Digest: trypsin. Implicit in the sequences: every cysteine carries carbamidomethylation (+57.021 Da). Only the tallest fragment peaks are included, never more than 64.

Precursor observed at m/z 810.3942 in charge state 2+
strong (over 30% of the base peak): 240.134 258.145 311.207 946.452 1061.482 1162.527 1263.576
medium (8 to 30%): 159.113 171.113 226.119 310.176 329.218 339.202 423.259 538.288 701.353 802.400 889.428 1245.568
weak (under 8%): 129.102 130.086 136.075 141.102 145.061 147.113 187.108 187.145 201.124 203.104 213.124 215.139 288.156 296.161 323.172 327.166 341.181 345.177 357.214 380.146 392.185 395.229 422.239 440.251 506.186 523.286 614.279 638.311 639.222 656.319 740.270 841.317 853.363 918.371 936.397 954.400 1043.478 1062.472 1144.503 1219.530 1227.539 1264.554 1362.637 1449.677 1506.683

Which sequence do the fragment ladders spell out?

The precursor appears at m/z 810.3942 with charge 2+; its neutral mass is 1618.774 Da.

Stepping through the y ions from the C-terminus, beginning from water plus a proton (19.018):
y1 147.113: +128.095 = K
y2 310.176: +163.063 = Y
y3 423.259: +113.083 = L/I
y4 538.288: +115.029 = D
y5 701.353: +163.065 = Y
y6 802.400: +101.047 = T
y7 889.428: +87.028 = S
y8 946.452: +57.024 = G
y9 1061.482: +115.030 = D
y10 1162.527: +101.045 = T
y11 1263.576: +101.049 = T
y12 1362.637: +99.061 = V
y13 1449.677: +87.040 = S
y14 1506.683: +57.006 = G
Final y -> MH+: 113.10 = L/I

Reading from the N-terminal end, the b series starts at a proton (1.007):
b2 171.113: +170.106 = a gap that fits A + V, or G + L/I (order open)
b3 258.145: +87.032 = S
b4 357.214: +99.069 = V

We match the spectrum to LGSVTTDGSTYDIYK, calculated mass 1618.773 Da. The mass differences alone cannot distinguish L from I.

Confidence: 99%
Interpreted peaks:
147.113	y1 +K
310.176	y2 +Y
423.259	y3 +I
538.288	y4 +D
701.353	y5 +Y
802.400	y6 +T
889.428	y7 +S
946.452	y8 +G
1061.482	y9 +D
1162.527	y10 +T
1263.576	y11 +T
1362.637	y12 +V
1449.677	y13 +S
1506.683	y14 +G
171.113	b2 +LG
258.145	b3 +S
357.214	b4 +V
129.102	y1-H2O
130.086	y1-NH3
1043.478	y9-H2O
1245.568	y11-H2O
240.134	b3-H2O
339.202	b4-H2O
440.251	b5-H2O
656.319	b7-H2O
329.218	a4
145.061	internal GS
159.113	internal SV-CO
187.108	internal SV
201.124	internal VT
203.104	internal TT
288.156	internal SVT
345.177	internal GSVT
380.146	internal TYD
392.185	internal YDI
136.075	imm. Y